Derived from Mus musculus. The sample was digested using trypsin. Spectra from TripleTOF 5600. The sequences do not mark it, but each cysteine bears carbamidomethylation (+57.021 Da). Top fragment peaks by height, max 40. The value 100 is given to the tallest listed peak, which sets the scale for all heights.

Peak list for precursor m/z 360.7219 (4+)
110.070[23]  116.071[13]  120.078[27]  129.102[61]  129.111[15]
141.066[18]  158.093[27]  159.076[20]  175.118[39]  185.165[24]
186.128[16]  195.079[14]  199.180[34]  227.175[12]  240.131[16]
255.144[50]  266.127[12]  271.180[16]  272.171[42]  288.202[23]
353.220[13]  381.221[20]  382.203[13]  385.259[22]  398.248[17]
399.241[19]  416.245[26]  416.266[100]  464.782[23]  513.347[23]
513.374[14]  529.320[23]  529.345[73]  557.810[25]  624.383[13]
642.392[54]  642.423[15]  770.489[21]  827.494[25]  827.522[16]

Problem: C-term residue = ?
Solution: Arginine, i.e. R.

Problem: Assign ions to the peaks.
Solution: 642.392 = y5, 255.144 = y2-17, 272.171 = y2, 175.118 = y1, 158.093 = y1-17, 557.810 = y10(2+), 185.165 = a2, 464.782 = y8(2+), 513.347 = y4, 385.259 = y3, 770.489 = y6, 827.522 = y7, 624.383 = y5-18

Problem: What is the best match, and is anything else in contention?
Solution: VLLGETGKEKLPR (secure, 99%)

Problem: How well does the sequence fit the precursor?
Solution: +5.4 ppm, based on a calculated m/z of 360.7200.

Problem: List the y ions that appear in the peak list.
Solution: y1, y2, y3, y4, y5, y6, y7, y8 and y10.